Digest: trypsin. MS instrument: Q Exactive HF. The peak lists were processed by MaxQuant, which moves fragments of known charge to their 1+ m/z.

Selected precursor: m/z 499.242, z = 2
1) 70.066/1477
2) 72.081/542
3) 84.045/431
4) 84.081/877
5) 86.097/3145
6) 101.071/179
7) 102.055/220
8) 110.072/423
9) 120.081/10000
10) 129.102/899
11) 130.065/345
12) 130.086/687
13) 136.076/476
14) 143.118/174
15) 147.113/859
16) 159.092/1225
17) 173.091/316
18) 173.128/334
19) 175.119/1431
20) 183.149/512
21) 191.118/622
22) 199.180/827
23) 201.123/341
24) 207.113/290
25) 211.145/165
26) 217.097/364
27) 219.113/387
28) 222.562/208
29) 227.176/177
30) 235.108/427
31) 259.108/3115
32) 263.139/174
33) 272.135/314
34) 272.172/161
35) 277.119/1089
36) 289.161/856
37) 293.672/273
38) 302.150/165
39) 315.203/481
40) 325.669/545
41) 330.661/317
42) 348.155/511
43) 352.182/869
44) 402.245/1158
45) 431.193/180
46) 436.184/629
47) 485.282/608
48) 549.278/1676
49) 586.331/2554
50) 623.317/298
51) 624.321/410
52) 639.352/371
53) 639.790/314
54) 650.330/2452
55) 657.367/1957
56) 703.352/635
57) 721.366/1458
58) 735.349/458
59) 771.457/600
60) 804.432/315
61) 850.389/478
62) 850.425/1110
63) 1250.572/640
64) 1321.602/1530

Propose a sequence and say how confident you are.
{"[Acetyl]-SFATM[Oxidation]LNR": "secure"}

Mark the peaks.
{"imm L/I": 86.097, "a1": 102.055, "imm F": 120.081, "int AT": 173.091, "y1": 175.119, "int FA-CO": 191.118, "int FA": 219.113, "b2-H2O": 259.108, "y2-NH3": 272.135, "b2": 277.119, "y2": 289.161, "y5^2": 325.669, "b3": 348.155, "y6-H2O^2": 352.182, "y3": 402.245, "b4-H2O": 431.193, "y4-CH4SO": 485.282, "y4": 549.278, "y5-CH4SO": 586.331, "y5": 650.330, "y6-CH4SO": 657.367, "y6-H2O": 703.352, "y6": 721.366, "y7-CH4SO": 804.432, "y7-H2O": 850.425}

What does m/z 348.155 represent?
The peak at m/z 348.155 comes from b3, that is, the first 3 residues (SFA), charge 1+.

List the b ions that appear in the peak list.
b2 and b3.

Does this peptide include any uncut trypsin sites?
It has none.

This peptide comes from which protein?
calcium/calmodulin-dependent protein kinase (SMACR_04619, A0A8S9A796), residues 2 to 9.